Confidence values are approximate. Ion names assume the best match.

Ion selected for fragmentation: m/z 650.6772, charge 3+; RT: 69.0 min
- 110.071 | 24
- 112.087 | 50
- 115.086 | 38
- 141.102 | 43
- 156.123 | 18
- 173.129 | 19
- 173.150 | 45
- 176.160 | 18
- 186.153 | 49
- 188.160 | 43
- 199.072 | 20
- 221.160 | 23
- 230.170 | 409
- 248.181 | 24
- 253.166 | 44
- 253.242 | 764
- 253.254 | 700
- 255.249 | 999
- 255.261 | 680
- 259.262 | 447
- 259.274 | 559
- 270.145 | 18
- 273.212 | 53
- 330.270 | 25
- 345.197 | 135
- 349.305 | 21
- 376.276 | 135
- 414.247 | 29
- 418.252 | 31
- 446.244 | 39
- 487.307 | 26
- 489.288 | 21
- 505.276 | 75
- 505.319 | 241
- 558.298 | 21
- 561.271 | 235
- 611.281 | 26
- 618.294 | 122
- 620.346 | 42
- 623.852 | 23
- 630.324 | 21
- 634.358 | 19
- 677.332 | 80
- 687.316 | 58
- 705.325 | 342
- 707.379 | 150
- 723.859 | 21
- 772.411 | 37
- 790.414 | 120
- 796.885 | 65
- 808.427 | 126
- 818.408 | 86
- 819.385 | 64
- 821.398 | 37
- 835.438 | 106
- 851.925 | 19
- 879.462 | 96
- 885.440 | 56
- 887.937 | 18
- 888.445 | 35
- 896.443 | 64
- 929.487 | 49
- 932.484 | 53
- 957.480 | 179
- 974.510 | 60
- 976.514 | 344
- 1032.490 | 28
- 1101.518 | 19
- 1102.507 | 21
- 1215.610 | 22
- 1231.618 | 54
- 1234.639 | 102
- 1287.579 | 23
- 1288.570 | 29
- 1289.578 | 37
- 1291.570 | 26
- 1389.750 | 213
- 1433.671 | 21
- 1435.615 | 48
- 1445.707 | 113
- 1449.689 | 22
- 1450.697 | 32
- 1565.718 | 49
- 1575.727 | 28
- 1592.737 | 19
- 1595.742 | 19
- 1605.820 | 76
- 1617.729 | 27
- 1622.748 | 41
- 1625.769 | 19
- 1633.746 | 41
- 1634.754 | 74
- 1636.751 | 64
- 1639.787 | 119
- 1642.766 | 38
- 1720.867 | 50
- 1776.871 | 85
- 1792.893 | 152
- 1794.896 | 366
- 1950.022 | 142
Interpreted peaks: 376.276 -> y1 | 505.319 -> y2 | 253.166 -> y2 2+ | 620.346 -> y3 | 707.379 -> y4 | 808.427 -> y5 | 879.462 -> y6 | 976.514 -> y7 | 1389.750 -> y11 | 1605.820 -> y13 | 345.197 -> b1 | 446.244 -> b2 | 561.271 -> b3 | 618.294 -> b4 | 705.325 -> b5 | 818.408 -> b6 | 974.510 -> b7 | 1445.707 -> b12 | 487.307 -> y2-H2O | 790.414 -> y5-H2O | 558.298 -> y8-NH3 2+ | 687.316 -> b5-H2O | 957.480 -> b7-NH3 | 418.252 -> a2 | 677.332 -> a5 | 1950.022 -> parent | 270.145 -> int. PAT | 414.247 -> int. GSLR | 112.087 -> imm R-NH3 | 230.170 -> intact tag
Best candidate: (tmt)-DTDGSLRPATSDEK(tmt), firm, 99%
Mods: a TMT 6/10/11-plex tag on the N-terminus and a TMT 6/10/11-plex tag on K14
Molecular formula: C75[13C]8H138N20[15N]2O31
Theoretical neutral mass: 1949.0107 Da
Mass error: -0.5 ppm
Backbone bonds with an ion: 13 of 13
Taxon: Mytilus galloprovincialis
Precursor neutral mass: 1949.010 Da
Residues the ladder does not order: none

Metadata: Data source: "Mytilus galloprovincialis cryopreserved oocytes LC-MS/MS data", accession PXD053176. Source organism: Mytilus galloprovincialis. The sample: material: oocytes; multiplexed conditions: seawater control, DMSO 1.5 M, ethylene glycol 1.5 M, each cryoprotectant with flash freezing or monitored slow freezing; fraction: 1. The digest was prepared with trypsin. Measurements were performed with LTQ Orbitrap Elite as the instrument.